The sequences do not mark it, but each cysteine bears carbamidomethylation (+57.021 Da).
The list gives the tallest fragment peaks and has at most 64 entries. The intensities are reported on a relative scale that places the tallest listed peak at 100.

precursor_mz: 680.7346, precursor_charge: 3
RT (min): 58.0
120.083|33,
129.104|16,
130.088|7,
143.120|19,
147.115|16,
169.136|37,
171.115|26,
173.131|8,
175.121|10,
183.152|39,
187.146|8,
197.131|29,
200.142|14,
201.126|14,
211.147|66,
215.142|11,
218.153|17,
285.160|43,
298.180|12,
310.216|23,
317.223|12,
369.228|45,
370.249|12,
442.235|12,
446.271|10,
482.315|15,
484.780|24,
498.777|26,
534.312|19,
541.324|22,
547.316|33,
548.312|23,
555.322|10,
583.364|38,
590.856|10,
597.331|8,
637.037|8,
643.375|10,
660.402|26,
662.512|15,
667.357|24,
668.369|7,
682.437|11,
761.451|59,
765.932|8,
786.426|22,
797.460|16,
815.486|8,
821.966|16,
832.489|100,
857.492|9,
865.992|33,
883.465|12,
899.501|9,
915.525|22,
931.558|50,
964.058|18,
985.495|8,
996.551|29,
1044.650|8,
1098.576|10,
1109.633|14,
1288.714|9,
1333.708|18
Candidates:
1) IPVTVNKDEIVATLTEVAK: 0.99
Elemental formula: C91H158N22O30 | Share of listed intensity explained: 59% | Cleavages seen: 15 of 18 | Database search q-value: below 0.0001 | Order taken from the database: T4-V5, N6-K7, D8-E9
Matched peaks: {"129.104": "y1-H2O", "130.088": "y1-NH3", "147.115": "y1", "169.136": "internal-PV-CO", "183.152": "a2", "187.146": "internal-TL-CO", "197.131": "internal-PV", "200.142": "y2-H2O", "201.126": "y2-NH3", "211.147": "b2", "215.142": "internal-TL", "218.153": "y2", "298.180": "internal-PVT", "310.216": "b3", "317.223": "y3", "446.271": "y4", "498.777": "b9 2+", "547.316": "y5", "555.322": "b10 2+", "643.375": "y6-NH3", "660.402": "y6", "761.451": "y7", "765.932": "y14 2+", "832.489": "y8", "865.992": "y16 2+", "915.525": "y17 2+", "931.558": "y9", "964.058": "y18 2+", "996.551": "b9", "1044.650": "y10", "1109.633": "b10", "1288.714": "y12"}
Probably mixed in: LGFGVTHSEGLFDVTIPPR, charge 3, m/z 681.37; its peaks: b2 171.115, y1 175.121, y3 369.228, y4 482.315, y5 583.364, y6 682.437, y7 797.460, b11 1098.576

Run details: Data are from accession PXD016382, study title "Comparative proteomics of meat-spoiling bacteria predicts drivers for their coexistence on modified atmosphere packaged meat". Sample conditions: material: bacterial cells; medium: meat simulation medium; time: exponential growth phase. Protease for the digest: trypsin. Fragmentation was carried out by HCD, with Q Exactive HF-X as the instrument.